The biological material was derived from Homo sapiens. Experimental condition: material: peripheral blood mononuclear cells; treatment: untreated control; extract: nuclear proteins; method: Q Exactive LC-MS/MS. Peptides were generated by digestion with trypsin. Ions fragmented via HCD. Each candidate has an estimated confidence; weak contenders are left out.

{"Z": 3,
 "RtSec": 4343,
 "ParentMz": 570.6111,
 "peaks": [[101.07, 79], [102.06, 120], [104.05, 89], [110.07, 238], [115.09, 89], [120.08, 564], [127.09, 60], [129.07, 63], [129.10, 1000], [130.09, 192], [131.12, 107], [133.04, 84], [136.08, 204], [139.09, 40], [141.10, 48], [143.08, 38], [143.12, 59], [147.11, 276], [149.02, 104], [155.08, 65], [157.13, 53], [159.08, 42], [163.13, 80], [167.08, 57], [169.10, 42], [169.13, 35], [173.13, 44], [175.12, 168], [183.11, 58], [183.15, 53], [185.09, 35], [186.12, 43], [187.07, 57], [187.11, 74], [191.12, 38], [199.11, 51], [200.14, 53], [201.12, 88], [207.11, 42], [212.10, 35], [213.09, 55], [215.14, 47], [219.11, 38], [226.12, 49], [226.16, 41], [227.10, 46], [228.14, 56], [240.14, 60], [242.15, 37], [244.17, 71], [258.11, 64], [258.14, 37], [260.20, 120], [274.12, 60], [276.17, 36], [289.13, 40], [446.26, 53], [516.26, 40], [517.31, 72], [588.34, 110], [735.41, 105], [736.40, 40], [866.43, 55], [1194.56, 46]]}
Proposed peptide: LC(+57.02)KNPC(+57.02)AMFAAGEIK - 99%
PTMs: carbamidomethylation on C2 and carbamidomethylation on C6
Formula: C73H120N20O21S3
Error: +0.9 ppm
Intensity explained: 49%
Source protein: Supervillin (SVIL, O95425)
Residues: 1096-1110
Protein's organism: Homo sapiens
Neutral mass: 1708.811 Da
Order not fixed by the main ion series: L1-C2, K3-N4, P5-A7, G12-E13
Fragment annotation:
m/z 102.06: immonium E
m/z 104.05: immonium M
m/z 120.08: immonium F
m/z 129.10: y1-H2O
m/z 130.09: y1-NH3
m/z 133.04: immonium C(cam)
m/z 147.11: y1
m/z 260.20: y2
m/z 274.12: b2
m/z 446.26: y4
m/z 516.26: b4
m/z 517.31: y5
m/z 588.34: y6
m/z 735.41: y7
m/z 866.43: y8
m/z 1194.56: y11